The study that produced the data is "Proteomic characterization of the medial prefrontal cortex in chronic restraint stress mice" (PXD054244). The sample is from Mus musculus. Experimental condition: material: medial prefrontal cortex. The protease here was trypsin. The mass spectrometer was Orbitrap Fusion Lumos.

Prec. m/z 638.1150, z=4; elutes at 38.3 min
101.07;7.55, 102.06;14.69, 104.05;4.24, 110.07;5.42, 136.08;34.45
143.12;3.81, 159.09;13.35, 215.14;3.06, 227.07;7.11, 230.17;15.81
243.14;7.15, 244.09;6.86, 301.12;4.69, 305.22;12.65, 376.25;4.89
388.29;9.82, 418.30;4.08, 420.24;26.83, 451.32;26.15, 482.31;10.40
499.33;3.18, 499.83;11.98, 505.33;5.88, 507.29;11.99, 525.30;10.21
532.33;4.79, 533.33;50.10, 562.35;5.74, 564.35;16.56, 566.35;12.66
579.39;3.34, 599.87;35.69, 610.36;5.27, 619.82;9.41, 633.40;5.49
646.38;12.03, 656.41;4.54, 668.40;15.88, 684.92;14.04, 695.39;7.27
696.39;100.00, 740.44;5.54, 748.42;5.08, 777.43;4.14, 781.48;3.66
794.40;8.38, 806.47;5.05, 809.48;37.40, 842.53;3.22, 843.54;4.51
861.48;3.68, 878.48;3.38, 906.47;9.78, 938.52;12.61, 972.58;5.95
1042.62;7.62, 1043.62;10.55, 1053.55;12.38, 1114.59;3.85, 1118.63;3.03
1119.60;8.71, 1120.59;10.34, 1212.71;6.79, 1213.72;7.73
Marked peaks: 451.32 -> y1 +K[TMTpro], 566.35 -> y2 +D, 499.83 -> y3++ +K[TMTpro], 564.35 -> y4++ +E, 599.87 -> y5++ +A, 656.41 -> y6++ +L, 684.92 -> y7++ +G, 806.47 -> y9++ +DQ, 420.24 -> b1 +[TMTpro]-D, 533.33 -> b2 +L, 696.39 -> b3 +Y, 809.48 -> b4 +L, 938.52 -> b5 +E, 1053.55 -> b6 +D, 740.44 -> y8-NH3++, 505.33 -> a2, 668.40 -> a3, 781.48 -> a4, 215.14 -> int. LE-CO, 243.14 -> int. LE, 244.09 -> int. DQ, 562.35 -> int. EK[TMTpro], 748.42 -> int. AEK[TMTpro]D, 101.07 -> Q immonium, 102.06 -> E immonium, 136.08 -> Y immonium, 305.22 -> tag ion
Candidates:
#1 [TMTpro]-DLYLEDQGLAEK[TMTpro]DK[TMTpro] [very high]
Modifications: a TMTpro tag on the N-terminus, a TMTpro tag on K12 and a TMTpro tag on K14; Theoretical neutral mass: 2548.4206 Da; Error: +4.0 ppm; Intensity explained: 66%; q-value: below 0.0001; From protein: Microtubule-associated protein 1A (Map1a, Q9QYR6); Protein's organism: Mus musculus; Neutral mass: 2548.431 Da; Order not fixed by the main ion series: none